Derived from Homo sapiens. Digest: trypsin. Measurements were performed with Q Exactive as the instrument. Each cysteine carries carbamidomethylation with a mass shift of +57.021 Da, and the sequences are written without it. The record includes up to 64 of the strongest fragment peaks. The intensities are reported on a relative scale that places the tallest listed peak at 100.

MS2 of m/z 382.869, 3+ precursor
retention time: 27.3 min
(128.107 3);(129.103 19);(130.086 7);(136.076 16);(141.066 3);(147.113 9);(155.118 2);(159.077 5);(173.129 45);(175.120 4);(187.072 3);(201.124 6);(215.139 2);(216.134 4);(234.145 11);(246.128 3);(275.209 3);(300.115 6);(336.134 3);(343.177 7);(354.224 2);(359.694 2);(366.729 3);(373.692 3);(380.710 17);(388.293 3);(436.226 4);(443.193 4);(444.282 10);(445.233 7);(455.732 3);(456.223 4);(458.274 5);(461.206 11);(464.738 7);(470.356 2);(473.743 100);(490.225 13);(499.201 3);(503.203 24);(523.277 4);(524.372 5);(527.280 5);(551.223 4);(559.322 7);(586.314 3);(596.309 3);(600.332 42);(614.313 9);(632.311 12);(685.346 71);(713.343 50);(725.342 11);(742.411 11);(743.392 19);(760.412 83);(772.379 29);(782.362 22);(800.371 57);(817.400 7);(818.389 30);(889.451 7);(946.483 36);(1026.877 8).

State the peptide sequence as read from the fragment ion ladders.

The precursor ion at m/z 382.869 carries charge 3+, so its neutral mass is 1145.585 Da.

Beginning at water plus a proton (19.018), read the y ions from the C-terminus:
y1 147.113: +128.095 = K
y2 234.145: +87.032 = S
y4 444.282: +210.137 = possibly L/I + P
y6 760.412: +316.130 = possibly C(+57.02) + R
y7 889.451: +129.039 = E
y8 946.483: +57.032 = G
Interval from the last y ion to the full peptide (MH+): 200.11 = possibly L/I + S, or T + V

Take a proton (1.007) as the start and read the b series from the N-terminus:
b2 201.124: +200.117 = possibly L/I + S, or T + V
b ion 800.371: +599.247 = a gap of unknown composition
Remainder from the last b ion to MH+ minus water: 328.21 = a gap of unknown composition

From b 800.371, y 444.282 and the neutral mass: 97.05 = P
From b 800.371, y 234.145 and the neutral mass: 113.08 = L/I

Result: (200.117 Da)GE(316.130 Da)PLSK, incomplete where a mass is shown. Leu and Ile weigh the same, so both are written L.

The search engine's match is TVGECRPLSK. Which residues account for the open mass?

Gap 200.117 -> TV (200.116)
Gap 316.130 -> C[+57.0215]R (316.132)
Whole peptide: calculated 1145.586 Da, measured 1145.585.

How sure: 0.99
Peak identities:
y1-H2O	129.103
y1-NH3	130.086
y1	147.113
internal GE-CO	159.077
a2	173.129
internal GE	187.072
b2	201.124
y2-H2O	216.134
y2	234.145
y6^2	380.710
y7-H2O^2	436.226
y4	444.282
y7^2	445.233
y8-H2O^2	464.738
y8^2	473.743
internal GECR	503.203
y9^2	523.277
y6-NH3	743.392
y6	760.412
a7	772.379
b7-H2O	782.362
b7	800.371
y7	889.451
y8	946.483